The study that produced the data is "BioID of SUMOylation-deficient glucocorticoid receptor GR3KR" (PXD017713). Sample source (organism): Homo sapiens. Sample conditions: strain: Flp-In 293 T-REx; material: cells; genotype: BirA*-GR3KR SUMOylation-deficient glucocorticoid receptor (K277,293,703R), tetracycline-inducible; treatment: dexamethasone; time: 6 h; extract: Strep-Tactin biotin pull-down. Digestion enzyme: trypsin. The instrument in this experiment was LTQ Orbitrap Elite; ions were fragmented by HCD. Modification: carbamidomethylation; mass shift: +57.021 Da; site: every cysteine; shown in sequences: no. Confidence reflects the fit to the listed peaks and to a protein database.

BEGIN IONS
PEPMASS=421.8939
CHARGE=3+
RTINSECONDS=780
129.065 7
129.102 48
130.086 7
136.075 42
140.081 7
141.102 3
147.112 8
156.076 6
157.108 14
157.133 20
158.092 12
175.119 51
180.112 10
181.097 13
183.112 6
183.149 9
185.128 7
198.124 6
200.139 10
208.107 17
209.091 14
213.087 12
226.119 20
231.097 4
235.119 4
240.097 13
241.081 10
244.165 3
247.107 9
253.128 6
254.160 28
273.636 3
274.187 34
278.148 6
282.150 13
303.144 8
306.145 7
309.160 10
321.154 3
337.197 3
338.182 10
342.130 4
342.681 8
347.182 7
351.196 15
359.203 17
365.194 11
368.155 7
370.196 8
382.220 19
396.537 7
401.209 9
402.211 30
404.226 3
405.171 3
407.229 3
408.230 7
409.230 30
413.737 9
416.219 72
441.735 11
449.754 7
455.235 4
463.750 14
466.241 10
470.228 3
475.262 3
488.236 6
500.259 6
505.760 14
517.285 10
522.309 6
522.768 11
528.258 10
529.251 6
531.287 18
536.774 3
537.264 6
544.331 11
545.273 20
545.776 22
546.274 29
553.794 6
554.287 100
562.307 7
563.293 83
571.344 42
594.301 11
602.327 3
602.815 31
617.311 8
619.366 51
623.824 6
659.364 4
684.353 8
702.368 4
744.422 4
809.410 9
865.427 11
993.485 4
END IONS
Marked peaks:
175.119: y1+ +R
338.182: y2+ +Y
466.241: y3+ +Q
563.293: y4+ +P
282.150: y4++
441.735: y6++ +YR
505.760: y7++ +Q
554.287: y8++ +P
254.160: b2+ +RP
382.220: b3+ +Q
351.196: b5++ +YR
463.750: b7++ +PQ
157.108: y1-H2O+
158.092: y1-NH3+
321.154: y2-NH3+
273.636: y4-NH3++
702.368: y5-NH3+
865.427: y6-NH3+
993.485: y7-NH3+
545.776: y8-NH3++
365.194: b3-NH3+
528.258: b4-NH3+
684.353: b5-NH3+
342.681: b5-NH3++
455.235: b7-NH3++
536.774: b8-NH3++
416.219: precursor-NH3+++
198.124: PQ-CO internal
226.119: PQ internal
136.075: Y immonium
546.274: y8-NH3++ M+1
Rank 1: RPQYRPQYR
Reliability: 0.99
Chemical formula: C56H86N20O14
Mass error: -2.7 ppm
Share of listed intensity explained: 46%
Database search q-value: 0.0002
Stretches of unproven order: Y4-R5